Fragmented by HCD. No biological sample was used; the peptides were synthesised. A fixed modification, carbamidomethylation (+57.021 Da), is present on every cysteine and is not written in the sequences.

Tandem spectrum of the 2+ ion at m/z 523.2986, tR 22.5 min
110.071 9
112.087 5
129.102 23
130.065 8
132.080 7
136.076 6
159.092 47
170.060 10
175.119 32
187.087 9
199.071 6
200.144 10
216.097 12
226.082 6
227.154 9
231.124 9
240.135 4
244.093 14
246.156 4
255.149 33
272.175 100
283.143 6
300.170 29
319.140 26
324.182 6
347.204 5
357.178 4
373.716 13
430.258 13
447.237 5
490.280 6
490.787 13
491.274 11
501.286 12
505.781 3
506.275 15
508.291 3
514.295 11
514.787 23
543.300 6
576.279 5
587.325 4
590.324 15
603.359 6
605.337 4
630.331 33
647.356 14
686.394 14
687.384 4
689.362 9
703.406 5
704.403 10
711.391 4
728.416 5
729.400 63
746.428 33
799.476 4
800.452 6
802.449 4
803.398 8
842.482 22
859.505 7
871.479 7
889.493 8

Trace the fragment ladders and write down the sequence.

The neutral mass is 1044.583 Da for the 2+ precursor at m/z 523.2986.

y fragments, read from the C-terminus, starting with one water and one proton (19.018):
y1 175.119: +156.101 = R
y2 246.156: +71.037 = A
y3 347.204: +101.048 = T
y? 647.356: +300.152 = unidentified residues
y? 746.428: +99.072 = V
y? 859.505: +113.077 = L/I
From the last y ion up to MH+: 186.08 = W

b fragments, read from the N-terminus, starting with one proton (1.007):
b2 300.170: +299.163 = possibly L/I + W
b? 871.479: +571.309 = unidentified residues
From the final b ion to the whole peptide (MH+ minus water): 156.10 = R

That gives WLV[300.152 Da]TAR; these steps do not settle the rest. L stands for leucine or isoleucine, which have the same mass.

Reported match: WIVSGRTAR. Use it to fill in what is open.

300.152: SGR, 300.155 by calculation
Peptide mass: 1044.583 Da (calculated).

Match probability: 99%
Identified fragments: 175.119 (y1), 246.156 (y2), 347.204 (y3), 647.356 (y6), 324.182 (y6++), 746.428 (y7), 373.716 (y7++), 859.505 (y8), 430.258 (y8++), 300.170 (b2), 871.479 (b8), 630.331 (y6-NH3), 728.416 (y7-H2O), 729.400 (y7-NH3), 842.482 (y8-NH3), 272.175 (a2), 514.295 (precursor-H2O++), 514.787 (precursor-NH3++), 112.087 (imm R-NH3), 159.092 (imm W)